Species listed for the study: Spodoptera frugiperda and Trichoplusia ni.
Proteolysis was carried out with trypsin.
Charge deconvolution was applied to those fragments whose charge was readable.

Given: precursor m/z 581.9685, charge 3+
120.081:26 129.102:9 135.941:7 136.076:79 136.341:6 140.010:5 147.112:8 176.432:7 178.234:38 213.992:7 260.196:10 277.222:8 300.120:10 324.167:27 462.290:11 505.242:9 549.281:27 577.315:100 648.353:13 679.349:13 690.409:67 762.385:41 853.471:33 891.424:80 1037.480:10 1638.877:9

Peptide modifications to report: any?
No, none to report.

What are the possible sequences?
#1 SVHPQVNEYIDTTLK (0.99)

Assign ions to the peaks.
577.315 y5 | 891.424 b8 | 136.076 immonium Y | 690.409 y6 | 762.385 b7 | 853.471 y7 | 324.167 b3 | 549.281 b5 | 648.353 b6 | 462.290 y4 | 1037.480 b9-NH3 | 260.196 y2 | 129.102 y1-H2O | 1638.877 y14-H2O | 147.112 y1

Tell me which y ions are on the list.
y1, y2, y4, y5, y6 and y7.